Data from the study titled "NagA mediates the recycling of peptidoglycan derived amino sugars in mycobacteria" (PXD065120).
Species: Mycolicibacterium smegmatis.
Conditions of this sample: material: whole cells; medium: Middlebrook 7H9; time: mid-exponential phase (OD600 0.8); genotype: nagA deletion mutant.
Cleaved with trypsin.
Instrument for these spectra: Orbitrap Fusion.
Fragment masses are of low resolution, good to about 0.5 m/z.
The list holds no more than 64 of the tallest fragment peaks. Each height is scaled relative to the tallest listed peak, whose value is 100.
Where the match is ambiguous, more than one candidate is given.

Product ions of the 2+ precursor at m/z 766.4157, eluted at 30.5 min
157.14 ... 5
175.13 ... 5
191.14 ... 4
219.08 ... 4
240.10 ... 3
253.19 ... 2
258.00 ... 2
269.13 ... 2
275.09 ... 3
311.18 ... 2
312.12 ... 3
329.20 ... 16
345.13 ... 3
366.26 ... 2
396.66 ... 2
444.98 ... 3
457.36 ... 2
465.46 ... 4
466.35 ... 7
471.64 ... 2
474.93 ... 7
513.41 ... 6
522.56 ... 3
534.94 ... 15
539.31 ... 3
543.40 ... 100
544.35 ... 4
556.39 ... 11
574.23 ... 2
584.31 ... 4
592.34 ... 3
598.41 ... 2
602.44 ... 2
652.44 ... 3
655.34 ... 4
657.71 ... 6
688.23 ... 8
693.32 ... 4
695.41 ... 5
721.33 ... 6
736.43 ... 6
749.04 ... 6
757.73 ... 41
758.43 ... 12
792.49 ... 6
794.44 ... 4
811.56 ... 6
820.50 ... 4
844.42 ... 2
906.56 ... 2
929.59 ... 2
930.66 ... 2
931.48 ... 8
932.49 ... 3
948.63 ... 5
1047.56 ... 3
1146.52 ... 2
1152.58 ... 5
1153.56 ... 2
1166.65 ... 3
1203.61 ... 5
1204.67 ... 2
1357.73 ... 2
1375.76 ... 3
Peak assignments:
- 175.13: y1
- 329.20: y3
- 598.41: y5
- 811.56: y7
- 948.63: y8
- 474.93: y8^2
- 543.40: y9^2
- 219.08: b2
- 584.31: b5
- 721.33: b6
- 820.50: b7
- 1047.56: b9
- 1203.61: b10
- 1357.73: b12
- 157.14: y1-H2O
- 311.18: y3-H2O
- 312.12: y3-NH3
- 695.41: y6-NH3
- 794.44: y7-NH3
- 931.48: y8-NH3
- 191.14: a2
- 556.39: a5
- 792.49: a7
- 757.73: precursor-H2O^2
- 932.49: y8-NH3 M+1
- 1204.67: b10 M+1
Best match: FALDHHVNLRPGR
ID confidence: almost certain
PTMs: none; Error: +0.0 ppm; Explained intensity: 65%; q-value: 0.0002; Neutral mass: 1530.817 Da; Order taken from the database: F1-A2, L3-D4, P11-G12